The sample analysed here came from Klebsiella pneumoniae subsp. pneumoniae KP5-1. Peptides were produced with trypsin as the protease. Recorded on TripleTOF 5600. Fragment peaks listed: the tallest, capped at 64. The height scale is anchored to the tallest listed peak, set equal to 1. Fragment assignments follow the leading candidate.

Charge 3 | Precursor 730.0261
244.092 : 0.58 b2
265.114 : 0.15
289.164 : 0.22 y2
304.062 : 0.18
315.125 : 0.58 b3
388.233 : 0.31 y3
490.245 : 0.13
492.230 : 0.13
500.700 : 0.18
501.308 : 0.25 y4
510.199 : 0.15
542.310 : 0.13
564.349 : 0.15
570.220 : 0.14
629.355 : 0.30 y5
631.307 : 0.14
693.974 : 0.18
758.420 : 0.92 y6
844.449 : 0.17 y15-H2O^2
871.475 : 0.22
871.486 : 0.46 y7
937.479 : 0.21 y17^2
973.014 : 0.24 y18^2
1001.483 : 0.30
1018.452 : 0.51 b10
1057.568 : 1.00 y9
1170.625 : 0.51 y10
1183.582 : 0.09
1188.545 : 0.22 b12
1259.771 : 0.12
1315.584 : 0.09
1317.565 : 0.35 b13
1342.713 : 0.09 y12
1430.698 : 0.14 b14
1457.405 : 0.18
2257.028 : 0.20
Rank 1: NEAPASFETALGELEQIVNR
Match confidence: almost certain, 99%
Formula: C94H150N26O34
Protein match: Exodeoxyribonuclease 7 small subunit (xseB, A6T5F5)
Residues: 5-24
Residues the ladder does not order: N1-E2, P4-E8, T9-A10, N19-R20